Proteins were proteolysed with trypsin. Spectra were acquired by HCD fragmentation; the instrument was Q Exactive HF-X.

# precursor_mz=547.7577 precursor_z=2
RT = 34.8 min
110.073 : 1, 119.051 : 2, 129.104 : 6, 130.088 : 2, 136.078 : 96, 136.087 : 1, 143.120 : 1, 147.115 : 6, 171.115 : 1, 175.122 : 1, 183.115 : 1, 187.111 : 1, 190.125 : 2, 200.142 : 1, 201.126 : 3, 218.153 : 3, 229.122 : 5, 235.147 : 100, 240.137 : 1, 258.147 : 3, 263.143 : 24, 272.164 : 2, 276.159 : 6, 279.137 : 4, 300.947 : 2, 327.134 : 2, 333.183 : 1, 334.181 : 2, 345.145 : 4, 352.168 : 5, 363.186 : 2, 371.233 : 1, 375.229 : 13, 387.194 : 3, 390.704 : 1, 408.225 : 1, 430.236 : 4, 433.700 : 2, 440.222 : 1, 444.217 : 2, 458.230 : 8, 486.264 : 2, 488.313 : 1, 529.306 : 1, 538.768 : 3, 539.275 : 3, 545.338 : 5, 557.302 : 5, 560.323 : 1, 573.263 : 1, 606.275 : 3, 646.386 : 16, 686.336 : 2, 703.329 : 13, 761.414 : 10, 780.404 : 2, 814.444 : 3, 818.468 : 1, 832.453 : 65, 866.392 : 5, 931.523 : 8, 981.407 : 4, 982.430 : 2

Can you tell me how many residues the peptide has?
Residues: 9.

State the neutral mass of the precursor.
Using (m/z − 1.00728) × 2, the mass is 1093.501 Da.

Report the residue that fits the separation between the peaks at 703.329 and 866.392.
Subtraction gives 163.063, which matches the residue mass of tyrosine (Y) (163.063).

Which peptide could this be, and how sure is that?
{"IDYPNEGMR": 0.99}

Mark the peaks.
imm Y (136.078), y1 (175.122), a2 (201.126), b2 (229.122), y6^2 (352.168), y3 (363.186), y7^2 (433.700), y5 (606.275), y6 (703.329), y7 (866.392)
Further peaks fit a co-eluting peptide: YVADTGIVEK, 2+, precursor 547.80. Ions: y1 (147.115), b2 (263.143), y2 (276.159), b3 (334.181), y3 (375.229), y4 (488.313), y5 (545.338), y6 (646.386), y7 (761.414), y8 (832.453), y9 (931.523)